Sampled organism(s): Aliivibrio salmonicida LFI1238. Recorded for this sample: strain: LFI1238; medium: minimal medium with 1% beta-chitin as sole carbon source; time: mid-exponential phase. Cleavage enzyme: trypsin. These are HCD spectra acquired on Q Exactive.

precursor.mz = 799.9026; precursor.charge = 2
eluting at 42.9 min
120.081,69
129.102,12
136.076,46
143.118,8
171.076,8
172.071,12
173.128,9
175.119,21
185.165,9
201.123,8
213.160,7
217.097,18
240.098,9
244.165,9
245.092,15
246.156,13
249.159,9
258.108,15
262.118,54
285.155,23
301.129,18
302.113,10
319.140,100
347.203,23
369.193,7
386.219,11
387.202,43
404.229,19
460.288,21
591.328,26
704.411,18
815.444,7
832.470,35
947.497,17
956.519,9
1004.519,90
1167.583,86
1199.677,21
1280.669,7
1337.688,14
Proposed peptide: FNGLYGDQLMLTAR
Match confidence: confident, 99%
Modifications: none | Molecular formula: C71H111N19O21S | Calculated monoisotopic mass: 1597.7923 Da | Precursor mass error: -1.0 ppm | Share of listed intensity explained: 76% | Backbone bonds with an ion: 12 of 13 | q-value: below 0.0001 | Protein: Exported protein (VSAL_I2039, B6EHR2) | Position in protein: 167-180 | Organism: Aliivibrio salmonicida | Measured neutral mass: 1597.791 Da | Order not shown by the fragments: F1-N2
Marked peaks:
- 120.081: immonium F
- 136.076: immonium Y
- 172.071: int. NG
- 175.119: y1
- 245.092: b2-NH3
- 246.156: y2
- 262.118: b2
- 285.155: int. NGL
- 301.129: b3-H2O
- 302.113: b3-NH3
- 319.140: b3
- 347.203: y3
- 460.288: y4
- 591.328: y5
- 704.411: y6
- 815.444: y7-NH3
- 832.470: y7
- 947.497: y8
- 1004.519: y9
- 1167.583: y10
- 1280.669: y11
- 1337.688: y12